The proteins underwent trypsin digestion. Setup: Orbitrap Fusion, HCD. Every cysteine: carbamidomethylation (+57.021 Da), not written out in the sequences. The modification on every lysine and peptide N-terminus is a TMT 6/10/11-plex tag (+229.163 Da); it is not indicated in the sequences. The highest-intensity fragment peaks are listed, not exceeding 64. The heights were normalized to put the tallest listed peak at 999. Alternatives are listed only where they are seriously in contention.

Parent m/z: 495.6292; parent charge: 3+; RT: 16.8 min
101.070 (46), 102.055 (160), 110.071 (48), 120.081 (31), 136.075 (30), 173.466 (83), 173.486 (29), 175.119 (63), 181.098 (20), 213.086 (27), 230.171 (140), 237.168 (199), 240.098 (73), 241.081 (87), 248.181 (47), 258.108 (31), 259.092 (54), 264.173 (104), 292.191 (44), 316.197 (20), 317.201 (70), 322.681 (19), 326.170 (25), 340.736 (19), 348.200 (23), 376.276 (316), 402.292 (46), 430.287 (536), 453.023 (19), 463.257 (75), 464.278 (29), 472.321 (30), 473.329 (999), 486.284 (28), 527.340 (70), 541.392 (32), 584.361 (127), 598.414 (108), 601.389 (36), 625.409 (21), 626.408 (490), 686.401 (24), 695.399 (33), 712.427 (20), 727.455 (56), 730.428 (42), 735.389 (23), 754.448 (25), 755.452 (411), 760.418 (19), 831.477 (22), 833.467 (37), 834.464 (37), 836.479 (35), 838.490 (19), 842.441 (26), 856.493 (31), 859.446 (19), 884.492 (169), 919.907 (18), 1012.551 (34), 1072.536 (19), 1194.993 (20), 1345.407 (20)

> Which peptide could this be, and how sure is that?
  SLPVEEQPK - firm

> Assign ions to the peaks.
- 473.329: y2
- 430.287: b2
- 626.408: b4
- 755.452: b5
- 376.276: y1
- 237.168: y2++
- 884.492: b6
- 102.055: imm E
- 230.171: cleaved tag
- 584.361: y3-NH3
- 598.414: a4
- 241.081: internal EE-H2O
- 240.098: internal EQ-H2O
- 317.201: b1
- 527.340: b3
- 727.455: a5
- 259.092: internal EE
- 101.070: imm Q
- 402.292: a2
- 730.428: y4
- 601.389: y3
- 1012.551: b7
- 258.108: internal EQ
- 856.493: a6
- 842.441: y5-NH3
- 326.170: internal PVE

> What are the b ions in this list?
b1, b2, b3, b4, b5, b6 and b7.

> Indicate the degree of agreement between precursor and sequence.
The mass error is +0.4 ppm, as the calculated m/z is 495.6290.